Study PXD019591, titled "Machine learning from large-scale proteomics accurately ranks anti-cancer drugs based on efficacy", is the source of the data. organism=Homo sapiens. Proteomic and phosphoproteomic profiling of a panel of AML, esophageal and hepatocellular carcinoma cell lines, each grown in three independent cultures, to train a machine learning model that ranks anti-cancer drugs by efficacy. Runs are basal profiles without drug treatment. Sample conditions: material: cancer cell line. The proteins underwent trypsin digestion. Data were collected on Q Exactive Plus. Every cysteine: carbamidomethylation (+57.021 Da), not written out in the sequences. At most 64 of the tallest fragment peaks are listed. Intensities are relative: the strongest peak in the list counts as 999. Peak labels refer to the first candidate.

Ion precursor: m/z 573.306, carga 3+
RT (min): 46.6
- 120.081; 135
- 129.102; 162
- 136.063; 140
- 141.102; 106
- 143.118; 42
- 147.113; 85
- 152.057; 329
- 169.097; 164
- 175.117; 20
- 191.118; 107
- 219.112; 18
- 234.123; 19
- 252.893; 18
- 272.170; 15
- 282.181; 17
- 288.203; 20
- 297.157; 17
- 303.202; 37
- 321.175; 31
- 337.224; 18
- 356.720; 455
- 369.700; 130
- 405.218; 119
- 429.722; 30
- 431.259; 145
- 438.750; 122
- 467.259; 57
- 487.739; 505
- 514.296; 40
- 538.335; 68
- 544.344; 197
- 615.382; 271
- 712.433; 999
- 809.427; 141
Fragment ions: 147.113 (y1), 303.202 (y3), 431.259 (y5), 544.344 (y6), 615.382 (y7), 712.433 (y8), 356.720 (y8^2), 219.112 (b2), 129.102 (y1-18), 321.175 (b6-98^2), 369.700 (b7-98^2), 809.427 (b8-98), 405.218 (b8-98^2), 191.118 (a2), 141.102 (PA-28 internal), 169.097 (PA internal), 282.181 (PAL internal), 467.259 (PALGAG internal), 120.081 (Imm-F)
ID: AFKQS(+79.97)PPAVPALGAGVK (confident, 99%)
PTMs: phosphorylation on S5 | Formula: C76H125N20O23P | Calculated mass: 1716.8964 Da | Bonds covered: 7 of 16 | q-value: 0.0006 | Neutral mass: 1716.896 Da